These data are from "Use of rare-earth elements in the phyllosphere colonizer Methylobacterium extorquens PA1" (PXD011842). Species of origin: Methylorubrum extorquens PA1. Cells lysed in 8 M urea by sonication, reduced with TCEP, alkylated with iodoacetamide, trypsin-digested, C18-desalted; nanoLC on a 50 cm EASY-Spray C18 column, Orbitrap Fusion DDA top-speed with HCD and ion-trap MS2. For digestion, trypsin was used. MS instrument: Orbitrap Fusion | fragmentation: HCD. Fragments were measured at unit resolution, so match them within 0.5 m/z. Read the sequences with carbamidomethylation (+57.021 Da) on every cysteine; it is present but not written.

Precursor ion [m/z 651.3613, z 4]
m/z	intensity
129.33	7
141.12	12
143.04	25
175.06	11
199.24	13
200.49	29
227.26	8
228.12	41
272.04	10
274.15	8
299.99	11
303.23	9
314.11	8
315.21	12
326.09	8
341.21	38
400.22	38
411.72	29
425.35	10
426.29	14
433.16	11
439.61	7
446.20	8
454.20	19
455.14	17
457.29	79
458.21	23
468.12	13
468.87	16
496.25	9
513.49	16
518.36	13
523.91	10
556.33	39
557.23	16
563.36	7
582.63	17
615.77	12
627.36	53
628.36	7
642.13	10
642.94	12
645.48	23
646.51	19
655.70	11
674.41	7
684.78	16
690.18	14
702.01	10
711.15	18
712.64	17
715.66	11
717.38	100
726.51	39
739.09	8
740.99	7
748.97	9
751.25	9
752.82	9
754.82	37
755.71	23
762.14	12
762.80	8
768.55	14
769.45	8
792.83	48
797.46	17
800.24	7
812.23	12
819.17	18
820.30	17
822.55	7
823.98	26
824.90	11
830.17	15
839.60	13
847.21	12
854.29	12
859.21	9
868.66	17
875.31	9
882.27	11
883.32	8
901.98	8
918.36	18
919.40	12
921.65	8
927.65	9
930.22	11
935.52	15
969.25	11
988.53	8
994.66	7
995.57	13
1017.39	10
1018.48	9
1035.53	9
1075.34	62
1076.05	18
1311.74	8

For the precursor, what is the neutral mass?
2601.416 Da [(m/z − 1.00728) × 4].

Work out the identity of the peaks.
175.06: y1, 303.23: y3, 400.22: y4, 457.29: y5, 556.33: y6, 627.36: y7, 726.51: y8, 839.60: y9, 513.49: y11++, 642.13: y13++, 819.17: y16++, 969.25: y19++, 1075.34: y21++, 717.38: y21+++, 792.83: y23+++, 228.12: b3, 341.21: b4, 454.20: b5, 988.53: b19++, 822.55: y9-NH3, 426.29: a5, 754.82: y15++ or y22+++, 458.21: y5 M+1, 557.23: y6 M+1, 628.36: y7 M+1

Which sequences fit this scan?
GGIIIPDTAKEKPQEGEIVAVGPGAR
ID confidence: very high

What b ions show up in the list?
b3, b4, b5 and b19.

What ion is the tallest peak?
m/z 717.38 = y21+++; the last 21 residues (PDTAKEKPQEGEIVAVGPGAR), charge 3+.

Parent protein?
Co-chaperonin GroES (groS, A0A2N9AI53), residues 44 to 69; the same sequence is also encoded elsewhere (other genes: 1).

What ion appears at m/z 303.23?
Assignment for m/z 303.23: y3, i.e. the last 3 residues (GAR), charge 1+.